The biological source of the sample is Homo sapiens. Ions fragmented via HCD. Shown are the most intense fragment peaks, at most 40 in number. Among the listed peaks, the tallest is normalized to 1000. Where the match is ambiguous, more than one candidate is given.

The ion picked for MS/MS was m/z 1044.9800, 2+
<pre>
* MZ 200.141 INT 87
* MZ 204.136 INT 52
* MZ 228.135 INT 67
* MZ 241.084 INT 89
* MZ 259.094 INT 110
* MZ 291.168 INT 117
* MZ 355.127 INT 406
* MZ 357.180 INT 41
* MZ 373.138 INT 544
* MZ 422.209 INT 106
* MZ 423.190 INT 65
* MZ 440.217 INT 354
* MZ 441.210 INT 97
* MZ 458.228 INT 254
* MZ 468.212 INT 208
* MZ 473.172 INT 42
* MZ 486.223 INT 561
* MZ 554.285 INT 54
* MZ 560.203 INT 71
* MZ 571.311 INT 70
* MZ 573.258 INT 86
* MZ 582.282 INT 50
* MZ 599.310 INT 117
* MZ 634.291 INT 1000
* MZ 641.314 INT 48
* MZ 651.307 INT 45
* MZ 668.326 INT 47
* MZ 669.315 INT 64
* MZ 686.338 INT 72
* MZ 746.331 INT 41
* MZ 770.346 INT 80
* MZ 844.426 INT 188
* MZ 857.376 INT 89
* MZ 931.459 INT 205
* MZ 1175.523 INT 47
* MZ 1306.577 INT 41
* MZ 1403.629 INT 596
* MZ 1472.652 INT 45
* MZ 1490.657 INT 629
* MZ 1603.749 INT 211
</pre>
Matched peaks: int. NI-CO 200.141, y2 204.136, int. NI 228.135, b2-H2O 241.084, b2 259.094, y3 291.168, b3-H2O 355.127, int. ENI 357.180, b3 373.138, y4 422.209, a4 458.228, b4-H2O 468.212, int. PMED 473.172, b4 486.223, int. PMEDS 560.203, a5 571.311, b5-NH3 582.282, b5 599.310, y6 634.291, b6-H2O 668.326, b6-NH3 669.315, b6 686.338, y8 844.426, y9 931.459, y11 1175.523, y12 1306.577, y13 1403.629, y14-H2O 1472.652, y14 1490.657, y15 1603.749
Candidate sequences:
#1 EENIISPMEDSPIPDMSGK 0.99
Modified residues: none
Formula: C87H141N21O34S2
Calculated mass: 2087.9391 Da
Precursor mass error: +3.0 ppm
Explained intensity: 86%
Backbone bonds with an ion: 13 of 18
Order not fixed by the main ion series: E9-D10, P12-I13, P14-D15, G18-K19